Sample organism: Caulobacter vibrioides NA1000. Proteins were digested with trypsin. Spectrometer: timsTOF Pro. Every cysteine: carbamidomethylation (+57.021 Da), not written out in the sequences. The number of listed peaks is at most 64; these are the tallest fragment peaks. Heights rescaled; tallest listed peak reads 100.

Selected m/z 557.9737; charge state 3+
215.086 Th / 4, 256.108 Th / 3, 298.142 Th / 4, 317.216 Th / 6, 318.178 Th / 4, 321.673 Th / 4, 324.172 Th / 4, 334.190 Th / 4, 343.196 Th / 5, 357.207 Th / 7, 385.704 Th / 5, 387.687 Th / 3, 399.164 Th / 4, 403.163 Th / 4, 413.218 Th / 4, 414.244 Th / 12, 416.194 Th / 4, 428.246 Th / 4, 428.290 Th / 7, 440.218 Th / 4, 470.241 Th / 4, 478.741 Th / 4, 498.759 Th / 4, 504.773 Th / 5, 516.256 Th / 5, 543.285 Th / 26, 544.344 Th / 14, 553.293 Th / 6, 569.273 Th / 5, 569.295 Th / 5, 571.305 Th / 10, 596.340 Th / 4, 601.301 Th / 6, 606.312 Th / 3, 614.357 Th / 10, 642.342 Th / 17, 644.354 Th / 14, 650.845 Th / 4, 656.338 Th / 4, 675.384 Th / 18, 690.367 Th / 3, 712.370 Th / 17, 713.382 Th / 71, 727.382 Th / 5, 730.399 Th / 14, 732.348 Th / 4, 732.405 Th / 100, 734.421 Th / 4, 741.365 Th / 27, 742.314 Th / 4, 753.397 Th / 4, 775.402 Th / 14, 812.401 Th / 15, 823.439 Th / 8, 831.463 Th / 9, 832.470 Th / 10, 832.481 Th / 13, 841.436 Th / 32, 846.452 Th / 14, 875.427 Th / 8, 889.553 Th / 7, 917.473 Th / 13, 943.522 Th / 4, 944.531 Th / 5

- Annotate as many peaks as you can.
  m/z 317.216: y3
m/z 544.344: y5
m/z 675.384: y6
m/z 732.405: y7
m/z 831.463: y8
m/z 357.207: b3
m/z 571.305: b5
m/z 642.342: b6
m/z 321.673: b6(2+)
m/z 713.382: b7
m/z 841.436: b8
m/z 428.246: y4-NH3
m/z 553.293: b5-H2O
m/z 823.439: b8-H2O
m/z 343.196: internal KDV
m/z 416.194: internal QVGM
m/z 832.470: y8 13C

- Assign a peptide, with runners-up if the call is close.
  LKDVDAAQVGMVQVAK (almost certain, 99%)

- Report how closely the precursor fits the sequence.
  The deviation from the calculated m/z of 557.9748 is -2.0 ppm.

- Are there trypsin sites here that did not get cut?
  missed=1; after K2.